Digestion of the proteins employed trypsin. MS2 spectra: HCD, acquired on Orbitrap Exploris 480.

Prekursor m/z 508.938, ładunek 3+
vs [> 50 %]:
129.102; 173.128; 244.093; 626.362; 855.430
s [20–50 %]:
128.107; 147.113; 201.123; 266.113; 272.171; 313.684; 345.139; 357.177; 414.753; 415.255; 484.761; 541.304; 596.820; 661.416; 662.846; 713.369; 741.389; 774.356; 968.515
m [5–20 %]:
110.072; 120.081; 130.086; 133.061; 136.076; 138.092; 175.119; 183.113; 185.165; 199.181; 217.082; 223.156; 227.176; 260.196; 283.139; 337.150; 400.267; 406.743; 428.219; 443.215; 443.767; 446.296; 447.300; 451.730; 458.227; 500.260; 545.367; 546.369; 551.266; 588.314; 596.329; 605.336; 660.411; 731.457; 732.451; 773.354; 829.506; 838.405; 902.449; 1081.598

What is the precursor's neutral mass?
1523.792 Da [(m/z − 1.00728) × 3].

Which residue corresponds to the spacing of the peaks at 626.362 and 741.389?
Peak-to-peak difference 115.027; matches aspartate (D), residue mass 115.027.

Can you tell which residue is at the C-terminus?
Arginine (R)

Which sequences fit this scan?
VTDQLLNDPEKPR [0.99]

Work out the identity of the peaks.
173.128 → a2
175.119 → y1
183.113 → b2-H2O
199.181 → internal-LL-CO
201.123 → b2
217.082 → internal-TD
227.176 → internal-LL
244.093 → internal-DQ
272.171 → y2
313.684 → y5++
345.139 → internal-TDQ
357.177 → internal-DQL
400.267 → y3
428.219 → y7++
458.227 → internal-TDQL
484.761 → y8++
541.304 → y9++
596.329 → y10-H2O++
596.820 → y10-NH3++
605.336 → y10++
626.362 → y5
662.846 → y11++
713.369 → y12++
741.389 → y6
838.405 → y7-NH3
855.430 → y7
968.515 → y8
1081.598 → y9

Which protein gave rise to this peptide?
BstA-like C-terminal domain-containing protein (Pden_2054, A1B3Q2), residues 60 to 72.

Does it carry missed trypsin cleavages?
There are none.

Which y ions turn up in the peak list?
y1, y2, y3, y5, y6, y7, y8, y9, y10, y11 and y12.